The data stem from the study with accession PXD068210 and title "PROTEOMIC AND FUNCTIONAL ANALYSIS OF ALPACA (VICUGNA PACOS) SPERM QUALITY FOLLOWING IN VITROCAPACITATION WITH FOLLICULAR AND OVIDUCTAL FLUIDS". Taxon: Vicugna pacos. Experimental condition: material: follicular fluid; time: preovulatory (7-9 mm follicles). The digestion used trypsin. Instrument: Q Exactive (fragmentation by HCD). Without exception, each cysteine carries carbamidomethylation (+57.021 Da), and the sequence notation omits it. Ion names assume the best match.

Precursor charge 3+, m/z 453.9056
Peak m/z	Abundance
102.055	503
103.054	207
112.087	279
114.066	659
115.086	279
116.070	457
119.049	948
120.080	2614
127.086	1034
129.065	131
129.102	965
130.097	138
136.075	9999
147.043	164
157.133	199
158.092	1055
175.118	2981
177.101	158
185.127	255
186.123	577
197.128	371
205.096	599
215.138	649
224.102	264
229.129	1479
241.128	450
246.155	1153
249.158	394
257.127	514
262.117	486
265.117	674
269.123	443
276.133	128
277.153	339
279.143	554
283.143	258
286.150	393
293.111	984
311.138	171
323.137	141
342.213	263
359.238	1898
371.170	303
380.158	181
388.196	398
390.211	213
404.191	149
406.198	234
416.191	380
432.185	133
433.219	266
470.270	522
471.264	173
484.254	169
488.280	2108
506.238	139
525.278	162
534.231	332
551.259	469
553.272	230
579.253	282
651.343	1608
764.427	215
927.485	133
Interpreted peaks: none
Match: none found
Observed mass: 1358.695 Da